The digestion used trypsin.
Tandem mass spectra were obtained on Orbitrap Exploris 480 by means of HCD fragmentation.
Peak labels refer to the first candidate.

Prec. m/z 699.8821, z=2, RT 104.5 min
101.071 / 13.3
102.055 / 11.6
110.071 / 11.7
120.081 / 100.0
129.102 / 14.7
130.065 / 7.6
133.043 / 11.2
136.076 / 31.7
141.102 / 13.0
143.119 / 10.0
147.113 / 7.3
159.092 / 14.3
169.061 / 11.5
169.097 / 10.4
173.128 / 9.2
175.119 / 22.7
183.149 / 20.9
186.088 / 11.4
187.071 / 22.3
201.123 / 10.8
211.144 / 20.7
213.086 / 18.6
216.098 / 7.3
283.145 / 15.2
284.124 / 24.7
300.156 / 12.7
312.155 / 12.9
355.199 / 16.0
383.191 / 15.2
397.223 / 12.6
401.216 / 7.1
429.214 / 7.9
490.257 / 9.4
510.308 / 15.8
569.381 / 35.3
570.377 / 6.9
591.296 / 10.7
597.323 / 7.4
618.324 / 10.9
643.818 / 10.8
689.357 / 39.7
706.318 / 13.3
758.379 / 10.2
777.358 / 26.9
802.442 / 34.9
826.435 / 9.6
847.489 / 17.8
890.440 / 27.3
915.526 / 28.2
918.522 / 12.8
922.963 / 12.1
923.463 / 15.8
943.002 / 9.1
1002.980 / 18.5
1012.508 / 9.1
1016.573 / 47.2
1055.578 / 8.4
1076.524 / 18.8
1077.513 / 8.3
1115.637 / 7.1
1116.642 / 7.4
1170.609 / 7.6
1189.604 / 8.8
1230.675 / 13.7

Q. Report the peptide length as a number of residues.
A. A total of 13 residues.

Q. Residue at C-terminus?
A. Arginine, written R.

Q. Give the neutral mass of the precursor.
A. 1397.750 Da. Working: subtract the proton mass 1.00728 from the m/z, then multiply by 2.

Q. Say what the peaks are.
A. 101.071 (imm Q) | 141.102 (a2+) | 169.097 (b2+) | 175.119 (y1+) | 284.124 (b3+) | 312.155 (int PDV) | 355.199 (a4+) | 383.191 (b4+) | 490.257 (y4+) | 597.323 (b6+) | 618.324 (y5+) | 689.357 (y6+) | 802.442 (y7+) | 915.526 (y8+) | 1016.573 (y9+) | 1115.637 (y10+) | 1116.642 (y10+ iso1) | 1230.675 (y11+)

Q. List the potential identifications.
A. APDVTLLAQLSDR
Conf.: 99%
Likely co-fragmented peptide: IPLWLADTPM[Oxidation]AR, 2+, precursor 700.37. Ions: 211.144 (b2+) | 510.308 (b4+) | 591.296 (y5+) | 706.318 (y6+) | 777.358 (y7+) | 890.440 (y8+) | 1076.524 (y9+) | 1189.604 (y10+)